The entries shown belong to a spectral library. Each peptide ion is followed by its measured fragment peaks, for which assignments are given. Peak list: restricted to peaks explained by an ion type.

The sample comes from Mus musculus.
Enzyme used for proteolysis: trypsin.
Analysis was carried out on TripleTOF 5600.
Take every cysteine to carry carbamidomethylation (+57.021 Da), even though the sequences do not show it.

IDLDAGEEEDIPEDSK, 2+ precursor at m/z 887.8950
(575.260 10000) [y5]
(1247.527 3372) [y11]
(1200.529 2209) [b11]
(1318.575 1714) [y12]
(1061.468 1670) [y9]
(1433.598 1492) [y13]
(1087.442 1312) [b10]
(1190.488 1194) [y10]
(878.905 1008) [parent-H2O++]
(528.261 999) [b5]
(1546.668 927) [y14]
(349.168 677) [y3]
(803.375 655) [y7]
(717.310 535) [y13++]
(932.425 508) [y8]
(1182.517 494) [b11-H2O]
(201.127 491) [a2]
(229.120 491) [b2]
(773.833 327) [y14++]
(972.411 327) [b9]
Probability: 99%